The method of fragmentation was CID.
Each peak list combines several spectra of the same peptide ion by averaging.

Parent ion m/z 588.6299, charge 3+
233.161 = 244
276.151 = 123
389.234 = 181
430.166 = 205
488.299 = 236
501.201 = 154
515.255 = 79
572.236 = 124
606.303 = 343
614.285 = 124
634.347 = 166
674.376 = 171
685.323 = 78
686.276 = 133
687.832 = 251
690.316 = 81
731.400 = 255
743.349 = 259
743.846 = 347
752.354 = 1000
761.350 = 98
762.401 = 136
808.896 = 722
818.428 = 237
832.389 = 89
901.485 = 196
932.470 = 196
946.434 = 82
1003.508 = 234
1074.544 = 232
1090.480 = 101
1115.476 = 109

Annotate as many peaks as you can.
m/z 276.151: y(2) +EK
m/z 389.234: y(3) +I
m/z 488.299: y(4) +V
m/z 674.376: y(5) +W
m/z 731.400: y(6) +G
m/z 818.428: y(7) +S
m/z 932.470: y(8) +N
m/z 1003.508: y(9) +A
m/z 1074.544: y(10) +A
m/z 606.303: y(11)(2+) +H
m/z 687.832: y(12)(2+) +Y
m/z 752.354: y(13)(2+) +E
m/z 808.896: y(14)(2+) +L
m/z 690.316: b(5)
m/z 761.350: b(6) +A
m/z 832.389: b(7) +A
m/z 946.434: b(8) +N
m/z 1090.480: b(10) +SG
m/z 743.846: y(13)-17(2+)
m/z 233.161: a(2)
m/z 430.166: int EYH
m/z 501.201: int EYHA

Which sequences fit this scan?
FLEYHAANSGWVIEK
Chance of being right: 99%

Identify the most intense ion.
The peak at m/z 752.354 is assigned to y(13)(2+), which represents the last 13 residues (EYHAANSGWVIEK), charge 2+.

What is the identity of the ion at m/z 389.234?
It is y(3) at m/z 389.234: the last 3 residues (IEK), charge 1+.

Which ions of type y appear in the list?
y2, y3, y4, y5, y6, y7, y8, y9, y10, y11, y12, y13 and y14.

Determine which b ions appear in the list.
b5, b6, b7, b8 and b10.